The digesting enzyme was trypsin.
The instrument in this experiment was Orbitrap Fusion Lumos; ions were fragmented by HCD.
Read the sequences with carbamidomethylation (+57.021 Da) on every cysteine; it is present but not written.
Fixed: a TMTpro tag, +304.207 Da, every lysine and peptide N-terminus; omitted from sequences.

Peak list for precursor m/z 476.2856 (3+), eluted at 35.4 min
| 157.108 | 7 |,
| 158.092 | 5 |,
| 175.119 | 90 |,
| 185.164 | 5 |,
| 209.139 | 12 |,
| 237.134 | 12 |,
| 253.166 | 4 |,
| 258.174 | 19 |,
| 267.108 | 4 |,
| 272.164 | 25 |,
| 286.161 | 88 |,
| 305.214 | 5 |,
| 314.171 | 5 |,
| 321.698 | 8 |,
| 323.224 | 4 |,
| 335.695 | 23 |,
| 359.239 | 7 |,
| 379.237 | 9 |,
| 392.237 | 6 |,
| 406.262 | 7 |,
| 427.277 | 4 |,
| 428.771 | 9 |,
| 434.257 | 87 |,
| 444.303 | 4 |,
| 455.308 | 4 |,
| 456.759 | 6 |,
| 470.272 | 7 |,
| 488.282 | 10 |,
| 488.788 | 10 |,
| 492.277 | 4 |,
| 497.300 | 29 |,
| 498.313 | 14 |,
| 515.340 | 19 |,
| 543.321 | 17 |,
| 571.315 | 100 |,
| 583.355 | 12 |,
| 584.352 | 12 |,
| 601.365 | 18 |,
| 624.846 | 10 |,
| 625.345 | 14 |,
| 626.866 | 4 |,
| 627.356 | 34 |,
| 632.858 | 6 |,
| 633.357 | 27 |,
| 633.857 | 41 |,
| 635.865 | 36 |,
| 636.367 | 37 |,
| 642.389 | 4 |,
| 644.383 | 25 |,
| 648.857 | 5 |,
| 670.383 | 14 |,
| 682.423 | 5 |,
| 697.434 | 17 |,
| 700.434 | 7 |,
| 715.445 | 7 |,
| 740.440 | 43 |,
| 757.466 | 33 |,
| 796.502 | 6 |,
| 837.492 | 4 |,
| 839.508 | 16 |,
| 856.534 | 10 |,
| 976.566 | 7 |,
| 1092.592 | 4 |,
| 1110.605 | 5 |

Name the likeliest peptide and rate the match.
EHVIEALRR - firm

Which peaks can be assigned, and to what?
m/z 157.108: y1-18
m/z 158.092: y1-17
m/z 175.119: y1
m/z 209.139: internal HV-28
m/z 237.134: internal HV
m/z 258.174: y4^2+
m/z 286.161: b2^2+
m/z 305.214: tag ion
m/z 314.171: internal IEA
m/z 335.695: b3^2+
m/z 379.237: y6^2+
m/z 392.237: b4^2+
m/z 406.262: a1
m/z 427.277: y3-17
m/z 428.771: y7^2+
m/z 434.257: b1
m/z 444.303: y3
m/z 456.759: b5^2+
m/z 470.272: internal EALR
m/z 488.788: y8-17^2+
m/z 492.277: b6^2+
m/z 497.300: y8^2+
m/z 498.313: y4-17
m/z 515.340: y4
m/z 543.321: a2
m/z 571.315: b2
m/z 626.866: b8^2+
m/z 627.356: y5-17
m/z 642.389: a3
m/z 644.383: y5
m/z 670.383: b3
m/z 740.440: y6-17
m/z 757.466: y6
m/z 839.508: y7-17
m/z 856.534: y7
m/z 976.566: y8-17

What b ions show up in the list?
b1, b2, b3, b4, b5, b6 and b8.

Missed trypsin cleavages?
The number of missed sites is 1: after R8.